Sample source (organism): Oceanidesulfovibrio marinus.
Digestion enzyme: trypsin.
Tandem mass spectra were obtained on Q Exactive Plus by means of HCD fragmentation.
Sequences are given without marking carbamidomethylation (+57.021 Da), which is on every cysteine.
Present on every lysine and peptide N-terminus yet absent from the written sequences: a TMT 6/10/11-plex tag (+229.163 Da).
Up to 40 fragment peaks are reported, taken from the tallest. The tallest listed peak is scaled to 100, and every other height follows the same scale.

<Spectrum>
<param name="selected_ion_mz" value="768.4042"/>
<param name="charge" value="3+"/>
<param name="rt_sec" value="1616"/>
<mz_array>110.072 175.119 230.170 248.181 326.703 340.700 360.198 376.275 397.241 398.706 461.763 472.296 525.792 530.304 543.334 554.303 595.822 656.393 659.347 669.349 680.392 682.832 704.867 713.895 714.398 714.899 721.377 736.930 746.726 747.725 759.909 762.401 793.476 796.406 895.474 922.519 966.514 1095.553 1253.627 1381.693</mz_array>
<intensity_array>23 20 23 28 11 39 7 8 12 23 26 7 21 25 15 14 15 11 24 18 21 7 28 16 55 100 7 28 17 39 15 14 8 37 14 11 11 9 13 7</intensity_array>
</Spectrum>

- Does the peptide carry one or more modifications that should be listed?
  No, nothing to report.

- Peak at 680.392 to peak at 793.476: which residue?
  Gap 113.084: leucine or isoleucine (L/I), residue mass 113.084.

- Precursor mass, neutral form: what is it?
  2302.191 Da, which is the difference m/z − 1.00728 multiplied by 3.

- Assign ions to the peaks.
  y1 = 175.119 | y3 = 360.198 | y5 = 530.304 | y6 = 659.347 | y7 = 796.406 | y7(2+) = 398.706 | y8 = 895.474 | y9 = 966.514 | y10 = 1095.553 | y12 = 1253.627 | y13 = 1381.693 | b2 = 472.296 | b3 = 543.334 | b4 = 680.392 | b4(2+) = 340.700 | b5 = 793.476 | b5(2+) = 397.241 | b6 = 922.519 | b6(2+) = 461.763 | b7(2+) = 525.792 | b8(2+) = 554.303 | b10(2+) = 669.349 | b11(2+) = 704.867 | y13-NH3(2+) = 682.832 | b9-H2O(2+) = 595.822 | precursor-H2O(3+) = 762.401 | imm H = 110.072 | whole tag = 230.170

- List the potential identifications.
  LEAHLEQGTEAVHEGLANR (0.99)

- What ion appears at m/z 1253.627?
  Assignment for m/z 1253.627: y12, i.e. the last 12 residues (GTEAVHEGLANR), charge 1+.

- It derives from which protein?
  Uncharacterized protein (DQK91_13235, A0A6P1ZHR1), residues 57 to 75.

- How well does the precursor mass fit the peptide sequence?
  theoretical_mz=768.4029; error=+1.7 ppm.

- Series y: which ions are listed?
  y1, y3, y5, y6, y7, y8, y9, y10, y12 and y13.